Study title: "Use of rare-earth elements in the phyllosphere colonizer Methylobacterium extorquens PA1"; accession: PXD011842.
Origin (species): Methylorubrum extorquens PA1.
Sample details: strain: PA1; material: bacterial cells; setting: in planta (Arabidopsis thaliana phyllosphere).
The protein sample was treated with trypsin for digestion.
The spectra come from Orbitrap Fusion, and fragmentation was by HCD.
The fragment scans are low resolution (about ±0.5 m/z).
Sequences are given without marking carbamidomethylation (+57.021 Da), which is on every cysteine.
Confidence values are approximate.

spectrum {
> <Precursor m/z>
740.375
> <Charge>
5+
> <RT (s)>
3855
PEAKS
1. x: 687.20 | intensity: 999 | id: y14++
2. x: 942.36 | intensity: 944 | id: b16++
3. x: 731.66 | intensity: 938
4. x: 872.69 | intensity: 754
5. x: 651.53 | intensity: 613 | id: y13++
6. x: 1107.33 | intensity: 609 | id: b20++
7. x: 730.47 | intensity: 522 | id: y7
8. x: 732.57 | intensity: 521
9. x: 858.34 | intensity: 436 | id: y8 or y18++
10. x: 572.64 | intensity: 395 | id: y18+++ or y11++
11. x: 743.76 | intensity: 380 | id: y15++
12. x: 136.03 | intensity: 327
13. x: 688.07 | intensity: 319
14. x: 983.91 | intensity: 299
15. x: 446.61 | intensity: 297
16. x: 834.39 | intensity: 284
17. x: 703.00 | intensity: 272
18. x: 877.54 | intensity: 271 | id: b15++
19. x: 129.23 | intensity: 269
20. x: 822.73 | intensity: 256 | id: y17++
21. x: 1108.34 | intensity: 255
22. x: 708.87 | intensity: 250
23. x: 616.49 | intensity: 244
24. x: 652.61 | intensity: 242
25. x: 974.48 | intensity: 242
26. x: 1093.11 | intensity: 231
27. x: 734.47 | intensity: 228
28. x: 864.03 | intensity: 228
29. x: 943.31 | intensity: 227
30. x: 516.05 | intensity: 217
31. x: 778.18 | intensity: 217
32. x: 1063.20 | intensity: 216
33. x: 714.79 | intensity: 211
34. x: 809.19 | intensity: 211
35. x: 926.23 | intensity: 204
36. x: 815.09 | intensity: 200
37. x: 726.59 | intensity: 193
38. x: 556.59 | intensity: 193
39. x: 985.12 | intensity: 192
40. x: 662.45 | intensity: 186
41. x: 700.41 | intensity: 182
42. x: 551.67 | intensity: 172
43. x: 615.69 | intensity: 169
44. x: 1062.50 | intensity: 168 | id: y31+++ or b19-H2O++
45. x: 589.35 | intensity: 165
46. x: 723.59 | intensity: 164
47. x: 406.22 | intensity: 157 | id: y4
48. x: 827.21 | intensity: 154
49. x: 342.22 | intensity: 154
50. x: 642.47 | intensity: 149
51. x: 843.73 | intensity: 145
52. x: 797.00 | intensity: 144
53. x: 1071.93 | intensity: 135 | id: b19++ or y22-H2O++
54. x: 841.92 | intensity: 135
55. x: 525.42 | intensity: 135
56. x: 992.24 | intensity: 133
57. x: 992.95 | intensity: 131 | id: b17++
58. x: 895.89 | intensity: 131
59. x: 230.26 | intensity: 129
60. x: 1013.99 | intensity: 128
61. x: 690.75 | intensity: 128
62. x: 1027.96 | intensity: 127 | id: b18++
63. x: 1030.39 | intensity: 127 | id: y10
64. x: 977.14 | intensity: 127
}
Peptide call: LVWDREAVRPEEGESETASALAASLGDKPVQGSSR [almost certain]
Formula: C156H253N47O57
Observed mass: 3696.839 Da